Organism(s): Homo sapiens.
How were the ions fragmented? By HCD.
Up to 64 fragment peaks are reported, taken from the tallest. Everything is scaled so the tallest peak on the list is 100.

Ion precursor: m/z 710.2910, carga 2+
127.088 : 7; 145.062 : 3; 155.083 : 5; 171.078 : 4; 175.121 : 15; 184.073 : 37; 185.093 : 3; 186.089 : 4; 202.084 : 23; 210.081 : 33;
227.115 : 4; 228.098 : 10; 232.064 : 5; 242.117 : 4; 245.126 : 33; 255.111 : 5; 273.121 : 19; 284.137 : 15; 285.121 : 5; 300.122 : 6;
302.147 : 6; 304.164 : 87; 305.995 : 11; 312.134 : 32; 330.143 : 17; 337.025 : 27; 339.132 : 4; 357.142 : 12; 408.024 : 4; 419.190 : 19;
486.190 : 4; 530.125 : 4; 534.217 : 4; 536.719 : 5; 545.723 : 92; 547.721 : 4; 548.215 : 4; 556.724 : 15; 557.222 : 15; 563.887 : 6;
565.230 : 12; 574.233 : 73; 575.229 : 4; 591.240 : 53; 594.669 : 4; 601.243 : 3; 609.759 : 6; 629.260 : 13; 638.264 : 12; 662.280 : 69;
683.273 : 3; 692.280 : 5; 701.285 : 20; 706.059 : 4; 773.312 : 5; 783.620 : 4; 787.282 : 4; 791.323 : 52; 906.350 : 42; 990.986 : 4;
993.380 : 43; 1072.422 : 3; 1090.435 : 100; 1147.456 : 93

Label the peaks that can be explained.
GP-CO internal (127.088) | b2+ (145.062) | GP internal (155.083) | y1+ (175.121) | b3-H2O+ (184.073) | PS internal (185.093) | GAG internal (186.089) | b3+ (202.084) | GPS internal (242.117) | a4+ (245.126) | b4-H2O+ (255.111) | b4+ (273.121) | PSD internal (300.122) | a5+ (302.147) | y2+ (304.164) | b5-H2O+ (312.134) | b5+ (330.143) | GPSD internal (357.142) | y3+ (419.190) | y4+ (534.217) | y10-H2O++ (536.719) | y10++ (545.723) | PSDEAG internal (557.222) | y11-H2O++ (565.230) | y11++ (574.233) | y5+ (591.240) | y12-NH3++ (601.243) | y12++ (609.759) | b8+ (629.260) | y13++ (638.264) | y6+ (662.280) | parent-H2O++ (701.285) | y7-H2O+ (773.312) | y7+ (791.323) | y8+ (906.350) | y9+ (993.380) | y10-H2O+ (1072.422) | y10+ (1090.435) | y11+ (1147.456)

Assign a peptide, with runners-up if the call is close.
GSGAGPSDEAGDDER
Chance of being right: 99%
Next best: none in contention

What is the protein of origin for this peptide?
Voltage-gated potassium channel KCNC4 (KCNC4, Q03721), residues 168 to 182.